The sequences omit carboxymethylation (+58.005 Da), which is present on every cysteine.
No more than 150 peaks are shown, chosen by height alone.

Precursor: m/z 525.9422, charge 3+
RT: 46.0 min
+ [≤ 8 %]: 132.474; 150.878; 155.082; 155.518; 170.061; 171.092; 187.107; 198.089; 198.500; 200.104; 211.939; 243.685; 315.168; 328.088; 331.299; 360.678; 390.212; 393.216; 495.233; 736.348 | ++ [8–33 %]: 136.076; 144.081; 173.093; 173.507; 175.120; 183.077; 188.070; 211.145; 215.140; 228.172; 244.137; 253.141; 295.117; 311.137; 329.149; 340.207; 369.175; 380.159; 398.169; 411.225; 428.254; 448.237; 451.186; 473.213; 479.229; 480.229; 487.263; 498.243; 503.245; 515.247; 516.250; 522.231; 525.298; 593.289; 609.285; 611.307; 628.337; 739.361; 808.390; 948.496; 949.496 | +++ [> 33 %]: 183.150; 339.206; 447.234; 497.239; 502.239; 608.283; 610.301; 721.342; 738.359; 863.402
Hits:
* EAQSVIPLQYGTNR (confidence 99%)
PTMs: none; Calculated mass: 1574.8053 Da; Precursor mass error: -0.3 ppm; Intensity explained: 47%; Cleavages seen: 8 of 13; Protein: Transgelin (MEDL_50287, A0A8S3UAI8); Location: 358-371; Protein's organism: Mytilus edulis; Observed mass: 1574.805 Da
Peak annotations: 175.120 (y1); 390.212 (y3); 447.234 (y4); 610.301 (y5); 738.359 (y6); 948.496 (y8); 329.149 (b3); 515.247 (b5); 628.337 (b6); 360.678 (y6-H2O^2); 183.077 (b2-H2O); 311.137 (b3-H2O); 398.169 (b4-H2O); 497.239 (b5-H2O); 173.093 (a2); 315.168 (int. QSV); 339.206 (int. PLQ); 428.254 (int. QSVI); 136.076 (immonium Y); 340.207 (int. PLQ iso1); 448.237 (y4 iso1); 498.243 (b5-H2O iso1); 516.250 (b5 iso1); 611.307 (y5 iso1); 739.361 (y6 iso1); 949.496 (y8 iso1)

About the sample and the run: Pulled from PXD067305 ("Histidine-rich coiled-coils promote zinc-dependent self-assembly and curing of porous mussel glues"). Source species: Mytilus edulis. Protease for the digest: trypsin. The mass spectrometer used for acquisition was Orbitrap Fusion.